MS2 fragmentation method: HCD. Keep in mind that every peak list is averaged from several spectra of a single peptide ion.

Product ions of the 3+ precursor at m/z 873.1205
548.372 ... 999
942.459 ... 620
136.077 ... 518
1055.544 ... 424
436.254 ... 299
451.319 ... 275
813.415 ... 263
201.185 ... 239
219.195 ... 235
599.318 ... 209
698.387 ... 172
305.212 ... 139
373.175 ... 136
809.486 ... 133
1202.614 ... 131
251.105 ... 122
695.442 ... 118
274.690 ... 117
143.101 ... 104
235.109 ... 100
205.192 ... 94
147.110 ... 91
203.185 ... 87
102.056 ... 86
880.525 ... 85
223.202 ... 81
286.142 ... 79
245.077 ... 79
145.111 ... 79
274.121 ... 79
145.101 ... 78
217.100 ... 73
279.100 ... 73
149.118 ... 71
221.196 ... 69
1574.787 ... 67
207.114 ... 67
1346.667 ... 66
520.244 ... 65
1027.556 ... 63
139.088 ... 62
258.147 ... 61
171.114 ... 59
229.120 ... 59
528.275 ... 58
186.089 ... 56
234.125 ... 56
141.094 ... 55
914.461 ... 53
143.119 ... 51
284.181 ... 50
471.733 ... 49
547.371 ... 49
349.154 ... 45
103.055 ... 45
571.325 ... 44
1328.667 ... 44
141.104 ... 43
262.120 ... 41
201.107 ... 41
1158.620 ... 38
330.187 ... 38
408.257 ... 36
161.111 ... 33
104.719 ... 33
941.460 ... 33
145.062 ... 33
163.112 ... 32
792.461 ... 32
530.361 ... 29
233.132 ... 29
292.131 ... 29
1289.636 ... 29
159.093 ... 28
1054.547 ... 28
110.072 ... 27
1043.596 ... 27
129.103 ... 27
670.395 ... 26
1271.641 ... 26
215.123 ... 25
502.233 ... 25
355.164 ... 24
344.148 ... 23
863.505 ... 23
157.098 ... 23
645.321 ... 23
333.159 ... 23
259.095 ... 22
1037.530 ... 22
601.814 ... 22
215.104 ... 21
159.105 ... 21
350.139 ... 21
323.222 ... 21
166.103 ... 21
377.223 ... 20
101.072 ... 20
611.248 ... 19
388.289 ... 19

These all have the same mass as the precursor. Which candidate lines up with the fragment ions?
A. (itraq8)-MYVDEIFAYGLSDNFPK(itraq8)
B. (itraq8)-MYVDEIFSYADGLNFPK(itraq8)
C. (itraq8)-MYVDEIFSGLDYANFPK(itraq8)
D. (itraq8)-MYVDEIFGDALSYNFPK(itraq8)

Choose C, (itraq8)-MYVDEIFSGLDYANFPK(itraq8). Looking at matched b and y ions, we get 12 for A, 14 for B, 18 for C and 12 for D.

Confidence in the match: 0.99
Assigned peaks:
* 102.06 = imm(E)
* 136.08 = imm(Y)
* 143.12 = internal GL-CO
* 145.06 = internal SG
* 171.11 = internal GL
* 186.09 = internal AN
* 207.11 = internal FS-CO
* 215.10 = internal VD
* 217.10 = internal FS-H2O
* 229.12 = internal LD
* 234.13 = internal NF-CO
* 235.11 = internal FS
* 245.08 = internal DE
* 251.11 = internal DY-CO
* 258.15 = internal SGL
* 262.12 = internal NF
* 274.12 = internal FSG-H2O
* 274.69 = y2^2
* 279.10 = internal DY
* 286.14 = internal GLD
* 292.13 = internal FSG
* 305.21 = tag ion
* 333.16 = internal ANF
* 344.15 = internal VDE
* 349.15 = internal YAN
* 350.14 = internal DYA
* 373.18 = internal SGLD
* 408.26 = a1
* 436.25 = b1
* 451.32 = y1
* 530.36 = y2-H2O
* 548.37 = y2
* 571.33 = a2
* 599.32 = b2
* 670.40 = a3
* 695.44 = y3
* 698.39 = b3
* 792.46 = y4-NH3
* 809.49 = y4
* 813.42 = b4
* 863.51 = y5-NH3
* 880.53 = y5
* 914.46 = a5
* 942.46 = b5
* 1027.56 = a6
* 1037.53 = b6-H2O
* 1043.60 = y6
* 1055.54 = b6
* 1158.62 = y7
* 1202.61 = b7
* 1271.64 = b8-H2O
* 1289.64 = b8
* 1346.67 = b9
* 1574.79 = b11